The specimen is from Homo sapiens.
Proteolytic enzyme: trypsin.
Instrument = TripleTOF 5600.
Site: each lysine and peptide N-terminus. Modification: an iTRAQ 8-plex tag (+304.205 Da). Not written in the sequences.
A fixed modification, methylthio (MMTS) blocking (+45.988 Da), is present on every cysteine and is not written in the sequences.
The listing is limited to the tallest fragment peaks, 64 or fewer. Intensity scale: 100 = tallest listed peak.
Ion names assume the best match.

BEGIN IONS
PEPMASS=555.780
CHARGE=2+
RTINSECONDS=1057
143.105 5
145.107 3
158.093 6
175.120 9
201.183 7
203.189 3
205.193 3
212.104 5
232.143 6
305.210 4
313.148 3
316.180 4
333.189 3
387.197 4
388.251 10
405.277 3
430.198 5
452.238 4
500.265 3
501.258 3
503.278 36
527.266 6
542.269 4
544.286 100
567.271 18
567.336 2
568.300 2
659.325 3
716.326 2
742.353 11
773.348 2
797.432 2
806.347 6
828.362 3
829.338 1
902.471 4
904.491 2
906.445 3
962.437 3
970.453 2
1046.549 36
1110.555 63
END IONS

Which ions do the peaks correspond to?
175.120 [y1 +R], 232.143 [y2 +G], 333.189 [y3 +T], 544.286 [y5 +PN], 567.271 [b2 +M[Oxidation]D], 158.093 [y1-NH3], 430.198 [y4-NH3], 527.266 [y5-NH3], 503.278 [b2-CH4SO], 1110.555 [precursor]

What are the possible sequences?
  M[Oxidation]DPNTGR (strong)

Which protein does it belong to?
Heterogeneous nuclear ribonucleoprotein A/B (HNRNPAB, Q99729), residues 102 to 108.

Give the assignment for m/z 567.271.
The signal at m/z 567.271 is annotated b2: the first 2 residues (MD), charge 1+.

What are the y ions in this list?
y1, y2, y3 and y5.

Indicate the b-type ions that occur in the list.
b2.